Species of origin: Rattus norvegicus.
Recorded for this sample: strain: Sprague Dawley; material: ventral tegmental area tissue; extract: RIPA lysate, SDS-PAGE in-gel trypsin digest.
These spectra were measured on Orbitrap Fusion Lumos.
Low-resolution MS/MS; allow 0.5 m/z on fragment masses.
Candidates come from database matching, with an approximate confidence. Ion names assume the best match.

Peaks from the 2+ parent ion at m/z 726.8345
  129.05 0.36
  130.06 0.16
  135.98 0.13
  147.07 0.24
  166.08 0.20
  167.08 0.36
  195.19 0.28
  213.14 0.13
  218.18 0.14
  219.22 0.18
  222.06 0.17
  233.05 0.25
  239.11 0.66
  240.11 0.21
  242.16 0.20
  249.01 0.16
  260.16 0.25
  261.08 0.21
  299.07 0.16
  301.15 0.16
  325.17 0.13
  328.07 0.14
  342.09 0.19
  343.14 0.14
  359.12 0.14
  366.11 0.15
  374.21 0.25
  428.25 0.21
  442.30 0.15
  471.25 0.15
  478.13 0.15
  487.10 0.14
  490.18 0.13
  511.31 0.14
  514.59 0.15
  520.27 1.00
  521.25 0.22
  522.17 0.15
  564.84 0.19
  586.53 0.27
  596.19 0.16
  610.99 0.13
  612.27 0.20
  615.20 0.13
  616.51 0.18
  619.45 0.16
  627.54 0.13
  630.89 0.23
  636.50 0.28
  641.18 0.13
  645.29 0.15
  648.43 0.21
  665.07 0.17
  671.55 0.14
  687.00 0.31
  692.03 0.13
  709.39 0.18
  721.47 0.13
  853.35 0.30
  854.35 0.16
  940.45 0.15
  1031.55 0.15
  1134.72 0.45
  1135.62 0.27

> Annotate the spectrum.
129.05 (y1-H2O), 135.98 (Imm-Y), 147.07 (y1), 242.16 (y2-H2O), 260.16 (y2), 520.27 (y4), 521.25 (y4 iso1), 636.50 (y11(2+)), 648.43 (y5), 1031.55 (y9), 1134.72 (y10), 1135.62 (y10 iso1)

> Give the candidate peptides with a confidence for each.
T[Phospho]HCGNVLQPYLK 98%

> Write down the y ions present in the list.
y1, y2, y4, y5, y9, y10 and y11.

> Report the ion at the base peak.
What appears at m/z 520.27 is y4, namely the last 4 residues (PYLK), charge 1+.

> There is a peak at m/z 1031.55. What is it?
The signal at m/z 1031.55 is annotated y9: the last 9 residues (GNVLQPYLK), charge 1+.